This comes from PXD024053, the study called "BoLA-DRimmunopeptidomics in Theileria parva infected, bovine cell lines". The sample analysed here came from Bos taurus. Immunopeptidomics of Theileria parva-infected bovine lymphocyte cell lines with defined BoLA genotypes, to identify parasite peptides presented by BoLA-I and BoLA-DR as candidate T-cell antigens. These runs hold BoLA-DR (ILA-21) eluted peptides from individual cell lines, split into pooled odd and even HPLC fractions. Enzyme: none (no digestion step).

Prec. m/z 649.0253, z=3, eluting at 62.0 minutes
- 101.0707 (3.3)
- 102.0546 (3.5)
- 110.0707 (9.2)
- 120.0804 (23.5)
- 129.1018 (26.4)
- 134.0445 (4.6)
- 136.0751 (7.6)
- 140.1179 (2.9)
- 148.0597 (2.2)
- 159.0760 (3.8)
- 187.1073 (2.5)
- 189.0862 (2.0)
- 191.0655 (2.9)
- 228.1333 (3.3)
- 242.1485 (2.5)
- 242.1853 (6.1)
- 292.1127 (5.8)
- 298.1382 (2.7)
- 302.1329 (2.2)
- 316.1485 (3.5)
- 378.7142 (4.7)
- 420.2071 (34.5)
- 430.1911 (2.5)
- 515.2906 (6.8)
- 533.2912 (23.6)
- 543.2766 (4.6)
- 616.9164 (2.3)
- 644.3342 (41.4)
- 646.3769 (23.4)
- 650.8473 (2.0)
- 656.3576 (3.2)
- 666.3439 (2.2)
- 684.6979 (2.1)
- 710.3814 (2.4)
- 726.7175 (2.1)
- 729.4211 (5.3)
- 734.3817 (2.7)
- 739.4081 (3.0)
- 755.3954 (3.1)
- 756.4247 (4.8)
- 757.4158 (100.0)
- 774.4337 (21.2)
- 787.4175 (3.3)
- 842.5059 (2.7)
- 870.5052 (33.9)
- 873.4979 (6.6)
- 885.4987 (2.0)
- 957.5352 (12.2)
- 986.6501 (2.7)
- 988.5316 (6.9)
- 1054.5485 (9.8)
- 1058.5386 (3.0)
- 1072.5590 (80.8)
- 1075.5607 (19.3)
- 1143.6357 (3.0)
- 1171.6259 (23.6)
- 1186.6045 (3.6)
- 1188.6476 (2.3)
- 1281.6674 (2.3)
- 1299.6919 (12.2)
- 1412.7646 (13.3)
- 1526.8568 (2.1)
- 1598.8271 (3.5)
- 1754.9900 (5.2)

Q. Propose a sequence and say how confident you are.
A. SRGTIEILSDVQLIKTGD (confidence 0.99)

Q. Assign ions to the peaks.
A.
* 757.4158 = b7
* 1072.5590 = b10
* 644.3342 = b6
* 420.2071 = y4
* 870.5052 = b8
* 533.2912 = y5
* 1171.6259 = b11
* 646.3769 = y6
* 774.4337 = y7
* 1075.5607 = y10
* 1412.7646 = b13
* 957.5352 = b9
* 1299.6919 = b12
* 1054.5485 = b10-H2O
* 988.5316 = y9
* 515.2906 = b5
* 873.4979 = y8
* 242.1853 = IK internal
* 292.1127 = y3
* 729.4211 = a7
* 1754.9900 = b16
* 756.4247 = y7-H2O
* 378.7142 = y7-H2O^2
* 134.0445 = y1
* 159.0760 = GT internal
* 316.1485 = LSD internal
* 102.0546 = immonium E
* 228.1333 = VQ internal
* 101.0707 = immonium Q
* 1058.5386 = y10-NH3
* 739.4081 = b7-H2O
* 1143.6357 = a11
* 191.0655 = y2
* 298.1382 = LSD-H2O internal
* 842.5059 = a8
* 430.1911 = SDVQ internal
* 242.1485 = QL internal
* 1281.6674 = b12-H2O
* 1188.6476 = y11
* 302.1329 = SDV internal

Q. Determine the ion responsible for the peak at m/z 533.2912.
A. The signal at m/z 533.2912 is annotated y5: the last 5 residues (IKTGD), charge 1+.

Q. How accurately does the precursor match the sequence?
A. Theoretical m/z 649.0249; mass error +0.7 ppm.

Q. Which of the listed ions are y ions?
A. y1, y2, y3, y4, y5, y6, y7, y8, y9, y10 and y11.